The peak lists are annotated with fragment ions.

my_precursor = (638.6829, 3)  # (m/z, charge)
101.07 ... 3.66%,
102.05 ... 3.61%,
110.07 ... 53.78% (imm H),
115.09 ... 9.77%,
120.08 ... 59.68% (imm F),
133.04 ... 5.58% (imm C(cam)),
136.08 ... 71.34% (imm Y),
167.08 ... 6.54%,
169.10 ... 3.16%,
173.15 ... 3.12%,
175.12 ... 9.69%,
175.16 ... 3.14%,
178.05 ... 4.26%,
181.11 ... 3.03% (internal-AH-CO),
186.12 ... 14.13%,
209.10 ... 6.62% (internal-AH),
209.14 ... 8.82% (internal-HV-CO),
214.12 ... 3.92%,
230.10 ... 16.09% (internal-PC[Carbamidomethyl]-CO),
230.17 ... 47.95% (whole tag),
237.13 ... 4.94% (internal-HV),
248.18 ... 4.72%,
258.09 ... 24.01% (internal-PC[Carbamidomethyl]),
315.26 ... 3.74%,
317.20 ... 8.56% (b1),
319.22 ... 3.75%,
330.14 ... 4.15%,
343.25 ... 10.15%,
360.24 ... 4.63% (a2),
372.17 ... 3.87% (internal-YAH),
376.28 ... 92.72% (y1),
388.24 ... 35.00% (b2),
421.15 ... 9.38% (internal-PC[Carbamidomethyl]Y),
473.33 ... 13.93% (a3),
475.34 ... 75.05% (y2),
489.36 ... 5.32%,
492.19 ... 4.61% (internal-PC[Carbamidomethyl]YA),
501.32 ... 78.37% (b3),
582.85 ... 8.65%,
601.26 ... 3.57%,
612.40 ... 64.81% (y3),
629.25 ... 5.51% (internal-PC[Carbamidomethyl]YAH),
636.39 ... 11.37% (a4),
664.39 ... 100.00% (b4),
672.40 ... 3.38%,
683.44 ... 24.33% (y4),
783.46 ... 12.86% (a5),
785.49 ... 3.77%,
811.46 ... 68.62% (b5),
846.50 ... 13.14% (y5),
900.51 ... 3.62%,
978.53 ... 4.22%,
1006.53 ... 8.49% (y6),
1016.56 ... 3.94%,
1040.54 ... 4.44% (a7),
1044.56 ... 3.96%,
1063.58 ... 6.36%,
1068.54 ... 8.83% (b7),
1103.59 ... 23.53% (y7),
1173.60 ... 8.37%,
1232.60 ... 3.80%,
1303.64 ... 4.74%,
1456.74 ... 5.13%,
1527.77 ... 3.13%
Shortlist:
1) [TMT6plex]-SAIYFPC[Carbamidomethyl]YAHVK[TMT6plex]	0.99
Modified residues: a TMT 6/10/11-plex tag on the N-terminus, carbamidomethylation on C7 and a TMT 6/10/11-plex tag on K12
Elemental formula: C85[13C]8H138N18[15N]2O21S
Theoretical neutral mass: 1913.0275 Da
Share of listed intensity explained: 86%
Bond coverage: 11 of 11
Source protein: Electrogenic aspartate/glutamate antiporter SLC25A13, mitochondrial (SLC25A13, Q9UJS0)
Residues: 497-508
Protein's organism: Homo sapiens
Order taken from the database: none

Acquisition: Material from Homo sapiens was analysed. Sample details: material: esophageal biopsy; multiplexed: Barrett's esophagus, paired adjacent normal and non-Barrett's control biopsies. Digested with trypsin. For these measurements the instrument was Q Exactive HF-X. Processing: isotope clusters collapsed and converted to charge 1; other peaks left as measured.